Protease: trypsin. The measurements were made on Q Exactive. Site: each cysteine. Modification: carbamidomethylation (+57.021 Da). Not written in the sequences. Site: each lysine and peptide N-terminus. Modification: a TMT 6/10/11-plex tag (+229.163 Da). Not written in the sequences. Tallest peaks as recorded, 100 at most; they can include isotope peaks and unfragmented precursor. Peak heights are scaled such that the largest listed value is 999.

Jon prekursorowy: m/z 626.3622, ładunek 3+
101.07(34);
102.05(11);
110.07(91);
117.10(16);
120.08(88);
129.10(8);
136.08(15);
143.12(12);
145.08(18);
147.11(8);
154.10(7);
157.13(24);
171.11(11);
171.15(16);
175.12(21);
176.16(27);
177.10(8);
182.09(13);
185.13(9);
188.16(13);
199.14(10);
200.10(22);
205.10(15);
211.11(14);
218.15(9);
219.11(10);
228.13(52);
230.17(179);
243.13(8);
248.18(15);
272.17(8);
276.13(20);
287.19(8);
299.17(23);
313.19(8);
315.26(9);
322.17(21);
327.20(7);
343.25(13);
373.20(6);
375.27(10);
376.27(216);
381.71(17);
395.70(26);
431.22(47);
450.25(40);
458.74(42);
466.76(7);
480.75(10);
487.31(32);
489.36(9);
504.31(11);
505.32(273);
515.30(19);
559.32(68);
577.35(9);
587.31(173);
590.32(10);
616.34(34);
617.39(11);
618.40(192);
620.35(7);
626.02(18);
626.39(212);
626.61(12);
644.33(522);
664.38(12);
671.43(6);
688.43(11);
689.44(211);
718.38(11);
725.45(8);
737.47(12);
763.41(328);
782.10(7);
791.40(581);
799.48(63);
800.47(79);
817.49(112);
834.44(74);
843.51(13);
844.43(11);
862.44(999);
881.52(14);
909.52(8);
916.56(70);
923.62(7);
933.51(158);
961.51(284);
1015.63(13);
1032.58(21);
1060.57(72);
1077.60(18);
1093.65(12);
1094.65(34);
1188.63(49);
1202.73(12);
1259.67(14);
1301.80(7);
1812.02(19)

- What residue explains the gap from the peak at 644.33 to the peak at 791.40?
  The interval measures 147.07 and matches phenylalanine (F), residue mass 147.07.

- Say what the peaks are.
  376.27 [y1 +K] | 505.32 [y2 +E] | 618.40 [y3 +I] | 689.44 [y4 +A] | 817.49 [y5 +Q] | 916.56 [y6 +V] | 1015.63 [y7 +V] | 287.19 [b1 +G] | 450.25 [b2 +Y] | 587.31 [b3 +H] | 644.33 [b4 +G] | 791.40 [b5 +F] | 862.44 [b6 +A] | 961.51 [b7 +V] | 1060.57 [b8 +V] | 1188.63 [b9 +Q] | 1259.67 [b10 +A] | 487.31 [y2-H2O] | 671.43 [y4-H2O] | 799.48 [y5-H2O] | 800.47 [y5-NH3] | 844.43 [b6-H2O] | 559.32 [a3] | 616.34 [a4] | 763.41 [a5] | 834.44 [a6] | 933.51 [a7] | 1032.58 [a8] | 143.12 [AV-CO internal] | 157.13 [AI-CO internal] | 171.11 [AV internal] | 171.15 [VV-CO internal] | 177.10 [GF-CO internal] | 185.13 [AI internal] | 199.14 [VV internal] | 200.10 [QA internal] | 205.10 [GF internal] | 219.11 [FA internal] | 228.13 [VQ internal] | 243.13 [IE internal] | 276.13 [GFA internal] | 299.17 [VQA internal] | 313.19 [QAI internal] | 327.20 [VVQ internal] | 101.07 [immonium Q] | 102.05 [immonium E] | 110.07 [immonium H] | 120.08 [immonium F] | 136.08 [immonium Y] | 230.17 [whole tag]

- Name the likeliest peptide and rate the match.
  GYHGFAVVQAIEK 99%

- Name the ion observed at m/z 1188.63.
  The ion at m/z 1188.63 is b9, corresponding to the first 9 residues (GYHGFAVVQ), charge 1+.